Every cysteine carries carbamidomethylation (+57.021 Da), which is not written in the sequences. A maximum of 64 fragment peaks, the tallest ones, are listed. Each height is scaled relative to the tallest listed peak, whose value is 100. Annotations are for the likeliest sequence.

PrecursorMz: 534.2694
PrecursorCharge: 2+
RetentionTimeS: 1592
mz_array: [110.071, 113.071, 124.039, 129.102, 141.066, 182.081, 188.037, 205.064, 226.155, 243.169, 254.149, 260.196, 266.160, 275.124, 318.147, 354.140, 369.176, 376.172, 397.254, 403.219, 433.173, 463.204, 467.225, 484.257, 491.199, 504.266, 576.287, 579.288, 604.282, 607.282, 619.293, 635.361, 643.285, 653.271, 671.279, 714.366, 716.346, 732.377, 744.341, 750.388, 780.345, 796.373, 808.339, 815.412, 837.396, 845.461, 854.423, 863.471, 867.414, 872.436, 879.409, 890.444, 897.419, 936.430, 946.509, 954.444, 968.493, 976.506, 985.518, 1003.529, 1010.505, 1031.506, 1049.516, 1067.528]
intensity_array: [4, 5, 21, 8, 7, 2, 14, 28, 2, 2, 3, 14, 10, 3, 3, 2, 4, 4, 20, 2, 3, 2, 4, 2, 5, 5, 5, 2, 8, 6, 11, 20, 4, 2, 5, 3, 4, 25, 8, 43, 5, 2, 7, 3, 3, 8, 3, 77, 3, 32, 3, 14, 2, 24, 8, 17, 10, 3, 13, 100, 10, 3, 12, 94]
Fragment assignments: 260.196 = y2 | 397.254 = y3 | 635.361 = y5 | 750.388 = y6 | 863.471 = y7 | 1010.505 = y8 | 205.064 = b2 | 318.147 = b3 | 433.173 = b4 | 671.279 = b6 | 808.339 = b7 | 936.430 = b8 | 243.169 = y2-NH3 | 732.377 = y6-H2O | 845.461 = y7-H2O | 946.509 = y8-CH4SO | 141.066 = b2-CH4SO | 254.149 = b3-CH4SO | 369.176 = b4-CH4SO | 607.282 = b6-CH4SO | 653.271 = b6-H2O | 744.341 = b7-CH4SO | 872.436 = b8-CH4SO | 643.285 = a6 | 780.345 = a7 | 1067.528 = precursor | 354.140 = internal-DTH | 376.172 = internal-THH | 403.219 = internal-HHK | 467.225 = internal-LDTH | 491.199 = internal-DTHH | 504.266 = internal-THHK | 110.071 = imm(H)
Sequences that fit:
* GM(+15.99)LDTHHKL, probability 0.99
Chemical formula: C45H74N14O14S | Calculated mass: 1066.5230 Da | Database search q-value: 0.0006 | From protein: Eukaryotic translation initiation factor 5 (EIF5, P55010) | Measured neutral mass: 1066.524 Da | Order not shown by the fragments: T5-H6

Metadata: No digest: the peptides were measured without adding a protease. The mass spectrometer was Orbitrap Fusion Lumos.